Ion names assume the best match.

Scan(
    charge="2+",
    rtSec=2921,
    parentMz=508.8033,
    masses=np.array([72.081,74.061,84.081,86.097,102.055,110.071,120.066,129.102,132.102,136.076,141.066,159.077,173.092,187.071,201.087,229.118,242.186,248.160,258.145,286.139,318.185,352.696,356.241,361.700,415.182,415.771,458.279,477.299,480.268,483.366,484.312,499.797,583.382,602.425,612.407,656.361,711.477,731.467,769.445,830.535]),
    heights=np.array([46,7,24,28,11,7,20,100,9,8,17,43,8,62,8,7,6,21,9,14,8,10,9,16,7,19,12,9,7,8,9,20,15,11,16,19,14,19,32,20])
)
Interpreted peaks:
m/z 120.066: y1
m/z 248.160: y2
m/z 602.425: y5
m/z 731.467: y6
m/z 830.535: y7
m/z 415.771: y7++
m/z 187.071: b2
m/z 286.139: b3
m/z 415.182: b4
m/z 656.361: b6
m/z 769.445: b7
m/z 102.055: y1-H2O
m/z 159.077: a2
m/z 258.145: a3
m/z 499.797: precursor-H2O++
m/z 229.118: int EV
m/z 242.186: int KL
m/z 483.366: int KLLK
m/z 484.312: int EKLL
m/z 72.081: immonium V
m/z 74.061: immonium T
m/z 84.081: immonium K-NH3
m/z 86.097: immonium L/I
Peptide call: GEVEKLLKT (99%)
Modifications: none
Elemental formula: C45H81N11O15
Monoisotopic mass: 1015.5914 Da
Error: +0.7 ppm
Bonds covered: 6 of 8
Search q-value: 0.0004
Species: Homo sapiens
Precursor neutral mass: 1015.592 Da

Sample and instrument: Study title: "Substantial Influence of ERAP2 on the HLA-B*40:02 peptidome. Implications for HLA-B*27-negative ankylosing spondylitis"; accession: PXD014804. Origin (species): Homo sapiens. Experimental condition: strain: HMy2.C1R transfected with HLA-B*40:02; material: B lymphoblastoid cells; extract: HLA class I-bound peptides (W6/32 immunoaffinity, acid elution). No digest: the peptides were measured without adding a protease. How were the spectra acquired? On Q Exactive, using HCD.